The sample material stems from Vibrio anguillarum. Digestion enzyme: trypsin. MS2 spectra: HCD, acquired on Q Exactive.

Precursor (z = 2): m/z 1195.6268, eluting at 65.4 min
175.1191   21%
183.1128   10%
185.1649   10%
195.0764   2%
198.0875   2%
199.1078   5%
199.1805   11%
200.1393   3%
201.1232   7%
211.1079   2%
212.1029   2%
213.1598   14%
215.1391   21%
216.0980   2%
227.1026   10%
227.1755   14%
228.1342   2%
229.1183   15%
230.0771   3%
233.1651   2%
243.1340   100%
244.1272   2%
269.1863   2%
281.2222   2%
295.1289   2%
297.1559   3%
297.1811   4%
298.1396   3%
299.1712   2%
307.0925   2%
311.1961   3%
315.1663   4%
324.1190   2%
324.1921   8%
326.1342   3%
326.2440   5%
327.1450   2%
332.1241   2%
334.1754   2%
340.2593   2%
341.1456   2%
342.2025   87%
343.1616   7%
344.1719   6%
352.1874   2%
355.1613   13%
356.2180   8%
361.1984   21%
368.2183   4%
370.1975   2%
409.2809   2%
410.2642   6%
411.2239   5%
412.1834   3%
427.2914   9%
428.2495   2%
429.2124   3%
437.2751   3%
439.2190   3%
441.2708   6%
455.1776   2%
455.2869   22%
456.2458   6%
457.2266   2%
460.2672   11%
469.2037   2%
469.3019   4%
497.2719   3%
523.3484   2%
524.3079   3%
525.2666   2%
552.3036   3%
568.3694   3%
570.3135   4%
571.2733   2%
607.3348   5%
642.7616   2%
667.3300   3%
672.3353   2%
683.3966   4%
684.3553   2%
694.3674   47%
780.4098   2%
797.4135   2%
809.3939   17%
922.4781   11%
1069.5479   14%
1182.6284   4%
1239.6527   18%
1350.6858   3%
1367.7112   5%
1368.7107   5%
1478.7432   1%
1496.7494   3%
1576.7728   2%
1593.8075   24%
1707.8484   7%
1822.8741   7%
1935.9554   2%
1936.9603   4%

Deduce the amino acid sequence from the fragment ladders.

Neutral mass 2389.239 Da (precursor m/z 1195.6268, 2+).

y series, read from the C-terminus, starting from water plus a proton (19.018):
y1 175.1191: +156.1013 = R
y2 361.1984: +186.0793 = W
y3 460.2672: +99.0688 = V
y4 607.3348: +147.0676 = F
y5 694.3674: +87.0326 = S
y6 809.3939: +115.0265 = D
y7 922.4781: +113.0842 = L/I
y8 1069.5479: +147.0698 = F
y9 1182.6284: +113.0805 = L/I
y10 1239.6527: +57.0243 = G
y11 1367.7112: +128.0585 = Q
y12 1496.7494: +129.0382 = E
y13 1593.8075: +97.0581 = P
y14 1707.8484: +114.0409 = N
y15 1822.8741: +115.0257 = D
y16 1935.9554: +113.0813 = L/I
Step from the last y ion to MH+: 454.29 = an unassigned stretch

Here is the b series, read from the N-terminus and starting from a proton (1.007):
b2 243.1340: +242.1267 = a gap that could be E + L/I, or K + N
b3 342.2025: +99.0685 = V
b4 455.2869: +113.0844 = L/I
b5 568.3694: +113.0825 = L/I
b6 683.3966: +115.0272 = D

Putting the steps together: <242.1267>VLLDNPEQGLFLDSFVWR. This is not a full sequence. L stands for leucine or isoleucine, which have the same mass.

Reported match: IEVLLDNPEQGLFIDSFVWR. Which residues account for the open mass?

242.1267: IE, 242.127 by calculation
Total: 2389.232 Da calculated, 2389.239 Da from the precursor.

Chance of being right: 99%
Peak labels: 175.1191 [y1] | 185.1649 [int(VL-CO)] | 199.1078 [int(PE-CO)] | 199.1805 [int(LL-CO)] | 201.1232 [int(EV-CO)] | 211.1079 [int(EV-H2O)] | 212.1029 [int(NP)] | 213.1598 [int(VL)] | 215.1391 [a2] | 227.1026 [int(PE)] | 227.1755 [int(LL)] | 229.1183 [int(EV)] | 230.0771 [int(DN)] | 243.1340 [b2] | 299.1712 [int(QGL)] | 324.1921 [b3-H2O] | 326.2440 [int(VLL)] | 334.1754 [int(SFV)] | 341.1456 [int(NPE)] | 342.2025 [b3] | 343.1616 [int(LDN)] | 344.1719 [y2-NH3] | 355.1613 [int(PEQ)] | 361.1984 [y2] | 412.1834 [int(PEQG)] | 427.2914 [a4] | 437.2751 [b4-H2O] | 441.2708 [int(VLLD)] | 455.2869 [b4] | 456.2458 [int(LLDN)] | 460.2672 [y3] | 469.2037 [int(NPEQ)] | 525.2666 [int(PEQGL)] | 568.3694 [b5] | 607.3348 [y4] | 672.3353 [int(PEQGLF)] | 683.3966 [b6] | 684.3553 [y11^2] | 694.3674 [y5] | 780.4098 [b7-NH3] | 797.4135 [y13^2] | 809.3939 [y6] | 922.4781 [y7] | 1069.5479 [y8] | 1182.6284 [y9] | 1239.6527 [y10] | 1350.6858 [y11-NH3] | 1367.7112 [y11] | 1368.7107 [y11 M+1] | 1478.7432 [y12-H2O] | 1496.7494 [y12] | 1576.7728 [y13-NH3] | 1593.8075 [y13] | 1707.8484 [y14] | 1822.8741 [y15] | 1935.9554 [y16] | 1936.9603 [y16 M+1]